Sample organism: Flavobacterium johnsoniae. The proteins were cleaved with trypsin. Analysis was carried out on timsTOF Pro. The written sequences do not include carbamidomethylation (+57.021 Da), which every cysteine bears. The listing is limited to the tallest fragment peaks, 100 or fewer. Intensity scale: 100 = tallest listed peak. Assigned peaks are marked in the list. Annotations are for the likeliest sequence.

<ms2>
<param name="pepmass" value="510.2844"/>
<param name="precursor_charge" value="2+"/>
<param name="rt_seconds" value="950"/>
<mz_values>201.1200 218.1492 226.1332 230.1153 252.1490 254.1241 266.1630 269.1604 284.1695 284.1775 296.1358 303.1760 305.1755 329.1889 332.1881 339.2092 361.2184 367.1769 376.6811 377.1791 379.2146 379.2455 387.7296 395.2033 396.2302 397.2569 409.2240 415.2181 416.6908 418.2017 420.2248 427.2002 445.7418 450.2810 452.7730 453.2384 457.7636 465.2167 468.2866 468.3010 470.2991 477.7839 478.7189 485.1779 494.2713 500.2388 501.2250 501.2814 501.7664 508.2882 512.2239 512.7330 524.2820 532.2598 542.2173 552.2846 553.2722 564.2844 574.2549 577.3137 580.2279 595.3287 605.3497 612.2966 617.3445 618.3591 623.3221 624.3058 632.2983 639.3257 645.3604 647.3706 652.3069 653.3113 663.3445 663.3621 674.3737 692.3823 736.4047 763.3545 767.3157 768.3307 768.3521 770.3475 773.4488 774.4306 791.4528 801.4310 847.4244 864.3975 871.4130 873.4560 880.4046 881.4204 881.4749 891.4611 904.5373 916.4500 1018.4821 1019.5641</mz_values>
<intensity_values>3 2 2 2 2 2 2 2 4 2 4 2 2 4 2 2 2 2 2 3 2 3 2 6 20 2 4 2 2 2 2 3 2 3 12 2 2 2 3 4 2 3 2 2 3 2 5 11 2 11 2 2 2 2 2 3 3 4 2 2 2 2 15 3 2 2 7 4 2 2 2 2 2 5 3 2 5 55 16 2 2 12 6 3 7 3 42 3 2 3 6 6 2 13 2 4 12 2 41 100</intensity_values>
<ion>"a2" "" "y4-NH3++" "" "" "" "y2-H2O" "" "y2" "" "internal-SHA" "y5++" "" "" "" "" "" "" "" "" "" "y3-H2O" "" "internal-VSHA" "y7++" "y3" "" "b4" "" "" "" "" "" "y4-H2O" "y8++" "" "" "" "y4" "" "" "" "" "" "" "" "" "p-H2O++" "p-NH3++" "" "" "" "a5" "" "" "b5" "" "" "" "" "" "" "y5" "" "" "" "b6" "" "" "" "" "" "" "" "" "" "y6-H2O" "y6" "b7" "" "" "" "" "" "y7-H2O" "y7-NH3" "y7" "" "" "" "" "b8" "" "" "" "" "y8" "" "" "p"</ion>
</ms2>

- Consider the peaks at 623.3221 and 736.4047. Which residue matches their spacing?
  They sit 113.0826 apart, and that matches leucine or isoleucine (L/I) (residue mass 113.0841).

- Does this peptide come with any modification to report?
  Nope.

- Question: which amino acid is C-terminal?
  The residue is lysine (K).

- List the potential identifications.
  DIVSHAIHK
Probability correct: 0.99

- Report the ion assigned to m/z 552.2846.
  At m/z 552.2846: b5, corresponding to the first 5 residues (DIVSH), charge 1+.

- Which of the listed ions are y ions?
  y2, y3, y4, y5, y6, y7 and y8.

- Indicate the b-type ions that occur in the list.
  b4, b5, b6, b7 and b8.

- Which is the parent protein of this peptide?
  L-aspartate oxidase (SAMN05444388_11231, A0A1M5TTA7), residues 284 to 292.